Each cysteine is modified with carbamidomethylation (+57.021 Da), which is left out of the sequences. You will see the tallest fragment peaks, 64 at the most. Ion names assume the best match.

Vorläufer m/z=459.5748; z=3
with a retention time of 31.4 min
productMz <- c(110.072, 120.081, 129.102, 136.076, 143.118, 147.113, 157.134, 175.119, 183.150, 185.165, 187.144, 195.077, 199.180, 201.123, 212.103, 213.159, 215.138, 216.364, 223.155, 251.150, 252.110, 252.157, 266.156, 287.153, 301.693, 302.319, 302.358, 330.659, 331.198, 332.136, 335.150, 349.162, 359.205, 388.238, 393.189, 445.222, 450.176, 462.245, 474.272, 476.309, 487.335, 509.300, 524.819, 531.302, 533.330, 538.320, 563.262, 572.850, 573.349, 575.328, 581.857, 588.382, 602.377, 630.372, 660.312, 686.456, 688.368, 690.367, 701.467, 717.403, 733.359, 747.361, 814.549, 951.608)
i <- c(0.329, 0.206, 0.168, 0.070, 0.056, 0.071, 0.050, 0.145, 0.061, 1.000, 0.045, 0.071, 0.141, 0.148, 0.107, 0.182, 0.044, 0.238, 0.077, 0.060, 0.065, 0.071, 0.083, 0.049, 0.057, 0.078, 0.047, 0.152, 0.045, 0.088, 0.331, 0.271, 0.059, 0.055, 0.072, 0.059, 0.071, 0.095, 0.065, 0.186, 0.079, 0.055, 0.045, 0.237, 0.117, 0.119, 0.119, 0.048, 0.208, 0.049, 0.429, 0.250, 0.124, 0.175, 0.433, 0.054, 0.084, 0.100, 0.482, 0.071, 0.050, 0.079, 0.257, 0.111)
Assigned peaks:
mz,ion
120.081,immonium F
175.119,y1
266.156,b4++
287.153,b2-NH3
330.659,y5++
335.150,y2
359.205,b6++
450.176,y3
531.302,b4
563.262,y4
602.377,a5
630.372,b5
660.312,y5
717.403,b6
What it could be:
#1 FRVQVSPLDCR 99%
Chemical formula: C59H97N19O17S
Mass error: -0.4 ppm
Share of listed intensity explained: 25%
Bonds covered: 7 of 10
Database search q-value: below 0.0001
Source protein: pyruvate dehydrogenase (NADP(+)) (QR46_1528, A0A132NWP1)
Protein's organism: Giardia duodenalis
Precursor neutral mass: 1375.703 Da
Looks chimeric with: IVPNHILTALRK, 3+, precursor 458.96. Ions: y1 147.113, b2 213.159, y4 487.335, y5 588.382, y6 701.467, y7 814.549, y8 951.608

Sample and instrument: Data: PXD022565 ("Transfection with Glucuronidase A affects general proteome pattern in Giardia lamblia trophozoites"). The sample comes from Giardia duodenalis assemblage B. Trophozoite pellets lysed in 8 M urea, reduced, alkylated, acetone precipitated, trypsin digested; 500 ng injected in triplicate on EASY-nLC 1000 C18 60 min gradient, Q Exactive HF, top-15 data-dependent acquisition. Recorded for this sample: strain: WBC6; material: trophozoites; genotype: wild type (untransfected); medium: modified TYI-S-33. The peptides come from proteins digested with trypsin. Mass spectrometer Q Exactive HF, fragmentation HCD.